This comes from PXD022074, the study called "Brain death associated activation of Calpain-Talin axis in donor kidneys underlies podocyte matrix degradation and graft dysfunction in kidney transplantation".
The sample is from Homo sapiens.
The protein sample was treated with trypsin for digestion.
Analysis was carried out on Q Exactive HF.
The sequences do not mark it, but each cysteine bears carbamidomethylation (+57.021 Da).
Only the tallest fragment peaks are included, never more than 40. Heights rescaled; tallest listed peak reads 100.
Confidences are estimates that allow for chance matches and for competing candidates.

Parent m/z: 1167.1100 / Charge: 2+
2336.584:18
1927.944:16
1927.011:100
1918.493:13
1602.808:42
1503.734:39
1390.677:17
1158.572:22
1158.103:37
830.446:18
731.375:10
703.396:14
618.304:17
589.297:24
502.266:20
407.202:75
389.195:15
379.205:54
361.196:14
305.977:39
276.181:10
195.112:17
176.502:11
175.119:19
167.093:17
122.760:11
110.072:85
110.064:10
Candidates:
1. [Acetyl]-VAGHPNIVINNAAGNFISPTER (confidence 0.30)
Measured neutral mass: 2332.205 Da
What each peak is:
| m/z | ion |
|---|---|
| 175.119 | y(1) |
| 502.266 | y(4) |
| 589.297 | y(5) |
| 1390.677 | y(13) |
| 1503.734 | y(14) |
| 1602.808 | y(15) |
| 1927.011 | y(18) |
| 407.202 | b(4) |
| 618.304 | b(6) |
| 731.375 | b(7) |
| 830.446 | b(8) |
| 195.112 | b(2)-H2O |
| 389.195 | b(4)-H2O |
| 1158.103 | parent-H2O^2 |
| 1158.572 | parent-NH3^2 |
| 110.072 | imm H |